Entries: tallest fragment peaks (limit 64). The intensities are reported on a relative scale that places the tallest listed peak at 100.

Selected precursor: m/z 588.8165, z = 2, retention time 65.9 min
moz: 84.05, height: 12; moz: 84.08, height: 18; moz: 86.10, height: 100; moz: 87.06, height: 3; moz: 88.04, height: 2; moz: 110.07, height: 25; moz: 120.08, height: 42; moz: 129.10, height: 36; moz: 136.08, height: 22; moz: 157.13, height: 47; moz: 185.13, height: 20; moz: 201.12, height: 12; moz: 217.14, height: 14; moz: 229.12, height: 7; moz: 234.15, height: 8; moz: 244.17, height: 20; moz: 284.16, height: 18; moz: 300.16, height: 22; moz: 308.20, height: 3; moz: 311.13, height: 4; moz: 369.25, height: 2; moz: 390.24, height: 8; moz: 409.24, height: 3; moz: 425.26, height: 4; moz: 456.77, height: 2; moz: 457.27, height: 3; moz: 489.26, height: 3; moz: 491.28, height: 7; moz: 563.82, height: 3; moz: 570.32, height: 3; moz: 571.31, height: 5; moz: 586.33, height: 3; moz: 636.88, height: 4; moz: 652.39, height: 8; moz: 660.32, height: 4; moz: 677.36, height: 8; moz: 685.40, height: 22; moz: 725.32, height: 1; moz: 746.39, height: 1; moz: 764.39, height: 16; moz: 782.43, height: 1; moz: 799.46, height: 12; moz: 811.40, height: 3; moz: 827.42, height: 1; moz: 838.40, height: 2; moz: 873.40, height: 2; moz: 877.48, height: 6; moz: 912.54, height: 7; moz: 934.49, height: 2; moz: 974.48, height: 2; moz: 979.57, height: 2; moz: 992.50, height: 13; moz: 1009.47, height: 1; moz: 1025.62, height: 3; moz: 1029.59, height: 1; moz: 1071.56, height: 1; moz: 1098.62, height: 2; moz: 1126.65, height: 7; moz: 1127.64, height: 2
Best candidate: ALDLSWTGVSK [0.99]
Modified residues: none | Formula: C53H85N13O17 | Explained intensity: 54% | Backbone bonds with an ion: 7 of 10 | Taxon: Mus musculus
What each peak is: immonium K-NH3 84.08 | immonium L/I 86.10 | immonium D 88.04 | y1-H2O 129.10 | a2 157.13 | b2 185.13 | int. LS 201.12 | int. LD 229.12 | y2 234.15 | b3 300.16 | y4 390.24 | y5 491.28 | y6 677.36 | y7-H2O 746.39 | y7 764.39 | y8 877.48 | y9 992.50

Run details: The specimen is from Mus musculus. Experimental condition: material: nuclear extract; extract: GFP-trap immunoprecipitate. Peptides were produced with trypsin as the protease. The spectra come from Q Exactive HF-X, and fragmentation was by HCD.